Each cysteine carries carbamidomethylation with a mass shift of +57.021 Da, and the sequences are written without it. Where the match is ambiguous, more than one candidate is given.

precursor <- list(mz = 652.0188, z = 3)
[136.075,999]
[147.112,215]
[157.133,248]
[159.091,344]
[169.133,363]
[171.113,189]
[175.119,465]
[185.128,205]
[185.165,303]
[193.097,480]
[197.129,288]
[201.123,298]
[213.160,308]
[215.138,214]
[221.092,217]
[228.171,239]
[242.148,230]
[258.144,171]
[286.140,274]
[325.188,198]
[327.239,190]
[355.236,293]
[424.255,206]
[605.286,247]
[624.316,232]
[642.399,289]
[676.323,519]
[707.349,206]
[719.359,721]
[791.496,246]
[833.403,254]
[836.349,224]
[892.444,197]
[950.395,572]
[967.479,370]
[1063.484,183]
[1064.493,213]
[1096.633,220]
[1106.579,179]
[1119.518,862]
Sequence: IALGLPVGAVINCADNTGAK
Confidence: very likely
Alternatives: none
Modifications: only the fixed ones | Explained intensity: 33% | Cleavages seen: 8 of 19 | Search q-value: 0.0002 | Protein match: Large ribosomal subunit protein uL14 (RRG08_008533, A0AAE1AC72) | Residues: 16-35 | Order not fixed by the main ion series: I1-A2, L3-G4, L5-V10, D15-A19
Ion assignments:
y1 147.112
a2 157.133
b2 185.128
y2-17 201.123
ALG internal 242.148
y3-17 258.144
PVGA internal 325.188
a4 327.239
b4 355.236
PVGAV internal 424.255
y6 605.286
y7 676.323
y8 836.349
y9 950.395
y10 1063.484
y10 13C 1064.493

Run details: Sample organism: Elysia crispata. Enzyme: trypsin. Instrument = Q Exactive; fragmentation = HCD.